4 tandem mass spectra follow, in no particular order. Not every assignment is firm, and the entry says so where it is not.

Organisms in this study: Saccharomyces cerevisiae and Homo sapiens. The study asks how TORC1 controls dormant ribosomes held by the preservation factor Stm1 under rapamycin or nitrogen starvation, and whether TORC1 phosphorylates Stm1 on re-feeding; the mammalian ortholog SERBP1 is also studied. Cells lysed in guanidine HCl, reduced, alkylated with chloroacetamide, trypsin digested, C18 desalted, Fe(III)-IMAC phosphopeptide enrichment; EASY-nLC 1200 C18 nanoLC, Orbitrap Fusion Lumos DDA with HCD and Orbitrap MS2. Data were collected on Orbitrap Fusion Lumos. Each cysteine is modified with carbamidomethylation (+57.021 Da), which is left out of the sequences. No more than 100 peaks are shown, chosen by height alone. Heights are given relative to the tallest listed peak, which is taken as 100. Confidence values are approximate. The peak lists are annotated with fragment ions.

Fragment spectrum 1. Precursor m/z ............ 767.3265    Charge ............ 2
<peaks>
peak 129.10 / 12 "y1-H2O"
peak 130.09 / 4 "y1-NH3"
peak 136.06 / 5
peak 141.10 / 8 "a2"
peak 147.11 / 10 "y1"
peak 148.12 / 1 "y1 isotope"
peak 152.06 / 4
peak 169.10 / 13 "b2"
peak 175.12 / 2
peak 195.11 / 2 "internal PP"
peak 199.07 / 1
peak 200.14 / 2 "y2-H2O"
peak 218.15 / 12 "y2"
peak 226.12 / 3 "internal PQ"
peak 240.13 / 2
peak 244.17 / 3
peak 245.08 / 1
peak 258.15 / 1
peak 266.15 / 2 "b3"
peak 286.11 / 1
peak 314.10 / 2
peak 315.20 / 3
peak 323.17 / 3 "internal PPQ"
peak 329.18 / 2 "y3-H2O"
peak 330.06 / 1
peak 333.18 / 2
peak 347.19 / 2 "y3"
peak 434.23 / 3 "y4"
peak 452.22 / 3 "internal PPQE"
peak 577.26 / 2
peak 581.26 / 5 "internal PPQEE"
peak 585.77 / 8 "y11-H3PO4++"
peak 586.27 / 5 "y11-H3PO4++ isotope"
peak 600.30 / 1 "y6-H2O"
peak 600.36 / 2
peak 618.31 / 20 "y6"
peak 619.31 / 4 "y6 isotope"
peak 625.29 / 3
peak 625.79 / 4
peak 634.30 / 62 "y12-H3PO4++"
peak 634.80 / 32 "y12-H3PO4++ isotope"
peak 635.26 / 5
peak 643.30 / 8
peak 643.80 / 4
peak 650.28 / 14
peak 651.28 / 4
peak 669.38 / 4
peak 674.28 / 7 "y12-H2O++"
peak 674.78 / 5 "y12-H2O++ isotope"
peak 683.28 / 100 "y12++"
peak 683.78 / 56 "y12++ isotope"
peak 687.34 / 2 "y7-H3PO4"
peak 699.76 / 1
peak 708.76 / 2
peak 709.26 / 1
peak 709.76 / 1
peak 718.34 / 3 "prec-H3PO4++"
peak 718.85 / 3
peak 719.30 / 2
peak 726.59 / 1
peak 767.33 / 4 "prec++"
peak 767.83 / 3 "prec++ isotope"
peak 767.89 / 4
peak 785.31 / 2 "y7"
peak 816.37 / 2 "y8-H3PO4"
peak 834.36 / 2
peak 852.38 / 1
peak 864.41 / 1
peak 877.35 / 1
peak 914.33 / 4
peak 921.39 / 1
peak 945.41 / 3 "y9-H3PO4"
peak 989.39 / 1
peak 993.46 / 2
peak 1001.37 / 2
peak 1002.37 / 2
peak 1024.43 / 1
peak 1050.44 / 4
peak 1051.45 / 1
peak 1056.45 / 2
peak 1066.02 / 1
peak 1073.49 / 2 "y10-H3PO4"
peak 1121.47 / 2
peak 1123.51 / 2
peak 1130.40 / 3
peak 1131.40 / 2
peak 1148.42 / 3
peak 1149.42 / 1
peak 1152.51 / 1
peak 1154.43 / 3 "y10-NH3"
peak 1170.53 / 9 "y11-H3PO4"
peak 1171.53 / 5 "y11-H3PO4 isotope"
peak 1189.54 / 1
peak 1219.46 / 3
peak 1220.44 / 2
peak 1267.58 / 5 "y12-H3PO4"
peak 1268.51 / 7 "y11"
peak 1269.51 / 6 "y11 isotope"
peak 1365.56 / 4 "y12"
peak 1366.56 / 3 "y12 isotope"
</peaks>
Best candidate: PAPPQEES[Phospho]PSSEAK (99%)

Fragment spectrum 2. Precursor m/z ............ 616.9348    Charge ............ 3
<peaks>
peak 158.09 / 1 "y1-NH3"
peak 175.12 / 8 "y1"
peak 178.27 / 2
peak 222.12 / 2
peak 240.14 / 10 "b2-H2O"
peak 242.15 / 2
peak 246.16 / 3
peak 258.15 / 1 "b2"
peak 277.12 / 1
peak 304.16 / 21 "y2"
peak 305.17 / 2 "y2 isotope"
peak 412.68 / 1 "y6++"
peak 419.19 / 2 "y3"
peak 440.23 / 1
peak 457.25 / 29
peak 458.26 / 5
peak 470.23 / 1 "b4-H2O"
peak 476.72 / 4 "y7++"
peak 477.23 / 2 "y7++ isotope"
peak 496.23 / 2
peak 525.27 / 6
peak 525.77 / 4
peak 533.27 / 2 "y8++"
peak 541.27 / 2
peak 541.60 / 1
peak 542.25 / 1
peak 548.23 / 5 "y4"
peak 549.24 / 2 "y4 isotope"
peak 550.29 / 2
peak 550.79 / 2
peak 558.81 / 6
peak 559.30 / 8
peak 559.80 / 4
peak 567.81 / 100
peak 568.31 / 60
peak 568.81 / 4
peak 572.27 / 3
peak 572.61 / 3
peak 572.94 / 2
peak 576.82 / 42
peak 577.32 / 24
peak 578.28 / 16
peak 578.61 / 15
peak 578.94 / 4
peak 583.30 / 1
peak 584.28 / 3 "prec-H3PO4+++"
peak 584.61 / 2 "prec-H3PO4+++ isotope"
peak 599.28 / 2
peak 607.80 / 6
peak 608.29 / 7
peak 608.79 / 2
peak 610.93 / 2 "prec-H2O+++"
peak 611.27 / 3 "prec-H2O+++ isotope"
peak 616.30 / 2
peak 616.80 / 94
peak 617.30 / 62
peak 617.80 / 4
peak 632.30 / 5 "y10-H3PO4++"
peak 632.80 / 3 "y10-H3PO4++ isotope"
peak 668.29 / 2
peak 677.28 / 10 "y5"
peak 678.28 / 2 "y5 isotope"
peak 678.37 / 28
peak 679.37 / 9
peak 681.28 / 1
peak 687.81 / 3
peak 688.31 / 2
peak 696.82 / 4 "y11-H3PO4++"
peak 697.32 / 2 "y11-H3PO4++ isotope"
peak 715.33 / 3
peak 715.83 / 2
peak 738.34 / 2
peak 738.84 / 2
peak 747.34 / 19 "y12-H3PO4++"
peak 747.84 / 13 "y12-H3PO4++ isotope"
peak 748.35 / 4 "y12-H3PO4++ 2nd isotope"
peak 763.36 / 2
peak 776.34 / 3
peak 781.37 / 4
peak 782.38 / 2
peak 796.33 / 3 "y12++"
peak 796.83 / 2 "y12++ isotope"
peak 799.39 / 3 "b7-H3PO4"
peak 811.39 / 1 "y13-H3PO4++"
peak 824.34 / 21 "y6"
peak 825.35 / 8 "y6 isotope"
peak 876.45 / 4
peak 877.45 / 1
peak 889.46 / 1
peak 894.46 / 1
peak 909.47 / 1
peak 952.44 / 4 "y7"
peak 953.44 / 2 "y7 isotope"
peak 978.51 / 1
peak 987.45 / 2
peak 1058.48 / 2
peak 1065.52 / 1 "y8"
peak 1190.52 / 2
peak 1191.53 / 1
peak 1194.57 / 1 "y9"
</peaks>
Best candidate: EKTES[Phospho]ELKFEEDER (99%)

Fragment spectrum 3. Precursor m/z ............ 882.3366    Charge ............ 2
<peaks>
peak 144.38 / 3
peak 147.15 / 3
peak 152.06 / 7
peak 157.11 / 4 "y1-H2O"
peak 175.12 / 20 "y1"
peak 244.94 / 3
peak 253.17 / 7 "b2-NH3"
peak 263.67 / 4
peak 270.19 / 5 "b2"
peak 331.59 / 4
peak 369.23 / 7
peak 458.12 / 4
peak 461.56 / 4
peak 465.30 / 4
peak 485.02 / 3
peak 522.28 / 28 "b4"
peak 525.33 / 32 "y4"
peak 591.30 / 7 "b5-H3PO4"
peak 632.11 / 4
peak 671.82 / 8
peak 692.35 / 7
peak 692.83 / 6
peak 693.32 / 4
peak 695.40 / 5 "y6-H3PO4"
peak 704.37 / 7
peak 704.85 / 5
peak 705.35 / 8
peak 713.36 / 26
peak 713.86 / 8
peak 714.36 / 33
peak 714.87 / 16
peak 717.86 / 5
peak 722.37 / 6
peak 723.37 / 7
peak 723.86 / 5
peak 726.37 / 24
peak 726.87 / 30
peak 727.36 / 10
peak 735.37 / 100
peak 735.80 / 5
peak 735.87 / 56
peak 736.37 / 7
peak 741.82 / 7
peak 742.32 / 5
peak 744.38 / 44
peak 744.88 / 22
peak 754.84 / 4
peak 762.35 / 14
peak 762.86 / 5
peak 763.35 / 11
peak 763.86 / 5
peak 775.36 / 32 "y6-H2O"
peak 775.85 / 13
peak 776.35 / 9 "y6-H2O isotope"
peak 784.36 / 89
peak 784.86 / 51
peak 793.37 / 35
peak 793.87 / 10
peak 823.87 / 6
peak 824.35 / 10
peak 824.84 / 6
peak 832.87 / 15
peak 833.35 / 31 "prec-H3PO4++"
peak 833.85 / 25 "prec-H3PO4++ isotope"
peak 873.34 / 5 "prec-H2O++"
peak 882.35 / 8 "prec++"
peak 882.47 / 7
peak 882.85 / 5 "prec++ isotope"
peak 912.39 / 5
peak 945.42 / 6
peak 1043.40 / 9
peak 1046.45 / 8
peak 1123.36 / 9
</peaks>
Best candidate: IRHDS[Phospho]S[Phospho]DTS[Phospho]PPRR (45%); alternatively IRHDS[Phospho]SDT[Phospho]S[Phospho]PPRR (30%); alternatively IRHDSS[Phospho]DT[Phospho]S[Phospho]PPRR (15%)
The doubt is over which residue is modified.

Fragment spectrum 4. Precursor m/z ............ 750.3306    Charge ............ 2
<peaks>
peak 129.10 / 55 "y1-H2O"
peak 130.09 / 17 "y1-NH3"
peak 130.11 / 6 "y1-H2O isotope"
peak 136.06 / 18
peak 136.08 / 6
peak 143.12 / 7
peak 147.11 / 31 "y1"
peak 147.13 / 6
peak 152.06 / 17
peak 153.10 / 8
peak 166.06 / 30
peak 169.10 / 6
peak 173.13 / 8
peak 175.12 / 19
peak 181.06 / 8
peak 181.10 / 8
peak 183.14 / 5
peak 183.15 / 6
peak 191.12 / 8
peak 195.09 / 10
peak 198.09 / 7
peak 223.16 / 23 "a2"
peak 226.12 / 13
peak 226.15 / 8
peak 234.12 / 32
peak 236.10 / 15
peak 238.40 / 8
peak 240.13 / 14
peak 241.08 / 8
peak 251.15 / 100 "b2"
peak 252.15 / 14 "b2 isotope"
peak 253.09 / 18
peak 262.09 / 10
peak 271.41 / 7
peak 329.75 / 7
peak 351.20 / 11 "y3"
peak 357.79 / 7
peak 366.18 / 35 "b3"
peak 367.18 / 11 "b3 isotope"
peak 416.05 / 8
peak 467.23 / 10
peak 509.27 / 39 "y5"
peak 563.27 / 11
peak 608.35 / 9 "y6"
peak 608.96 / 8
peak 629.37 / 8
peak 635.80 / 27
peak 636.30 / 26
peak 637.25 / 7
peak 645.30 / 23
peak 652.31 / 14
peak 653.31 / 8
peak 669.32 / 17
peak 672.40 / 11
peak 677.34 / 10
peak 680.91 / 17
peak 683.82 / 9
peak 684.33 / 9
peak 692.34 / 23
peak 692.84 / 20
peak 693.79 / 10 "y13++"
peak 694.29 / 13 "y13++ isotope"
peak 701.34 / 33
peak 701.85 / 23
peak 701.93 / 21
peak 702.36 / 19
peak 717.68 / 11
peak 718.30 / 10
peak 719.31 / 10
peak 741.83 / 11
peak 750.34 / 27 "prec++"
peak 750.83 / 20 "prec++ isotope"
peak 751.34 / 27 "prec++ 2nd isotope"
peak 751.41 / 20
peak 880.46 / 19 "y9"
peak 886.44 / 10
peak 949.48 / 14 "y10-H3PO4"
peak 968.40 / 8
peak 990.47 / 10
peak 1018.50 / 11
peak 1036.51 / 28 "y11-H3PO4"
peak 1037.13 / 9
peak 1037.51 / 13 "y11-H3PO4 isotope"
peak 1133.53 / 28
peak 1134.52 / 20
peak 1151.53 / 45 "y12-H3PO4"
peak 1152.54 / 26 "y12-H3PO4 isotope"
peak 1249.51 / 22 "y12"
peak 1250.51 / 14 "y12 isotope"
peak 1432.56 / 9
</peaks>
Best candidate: LHDSS[Phospho]GSQVGTGFK (70%); alternatively LHDSSGS[Phospho]QVGTGFK (15%); alternatively LHDS[Phospho]SGSQVGTGFK (15%)
The doubt is over which residue is modified.